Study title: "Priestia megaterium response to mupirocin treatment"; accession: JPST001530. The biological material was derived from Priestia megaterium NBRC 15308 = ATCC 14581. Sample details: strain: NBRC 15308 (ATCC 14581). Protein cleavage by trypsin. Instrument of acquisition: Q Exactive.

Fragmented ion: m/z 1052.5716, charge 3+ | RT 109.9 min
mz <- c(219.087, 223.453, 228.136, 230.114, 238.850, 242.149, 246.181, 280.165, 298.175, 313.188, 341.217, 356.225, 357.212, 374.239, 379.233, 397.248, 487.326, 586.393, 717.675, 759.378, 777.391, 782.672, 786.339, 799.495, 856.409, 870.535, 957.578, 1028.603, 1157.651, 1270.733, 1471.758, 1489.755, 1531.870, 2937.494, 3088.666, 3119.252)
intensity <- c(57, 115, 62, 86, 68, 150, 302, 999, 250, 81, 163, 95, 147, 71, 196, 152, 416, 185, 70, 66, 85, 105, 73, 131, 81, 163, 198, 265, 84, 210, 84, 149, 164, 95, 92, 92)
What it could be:
  IGMTQVFAENGDLIPVTVIEASANVVLQVK: fairly high, 90%
Monoisotopic mass: 3154.6948 Da
Precursor error: -0.6 ppm
Share of listed intensity explained: 73%
Bond coverage: 12 of 29
Source protein: Large ribosomal subunit protein uL3 (rplC, A0A0B6A998)
Protein's organism: Priestia megaterium
Neutral mass: 3154.693 Da
Residues the ladder does not order: I1-F7, A8-I14, P15-V18, N24-V25, V29-K30
Fragment ions: {"280.165": "int PVT-H2O", "487.326": "y4", "246.181": "y2", "1028.603": "y10", "298.175": "int PVT", "1270.733": "y12", "957.578": "y9", "586.393": "y5", "870.535": "y8", "341.217": "int VLQ", "242.149": "int LQ", "1489.755": "b14", "357.212": "y3-NH3", "799.495": "y7", "230.114": "int TQ", "777.391": "b7", "1157.651": "y11", "313.188": "int NVV", "374.239": "y3", "759.378": "b7-H2O", "228.136": "int QV"}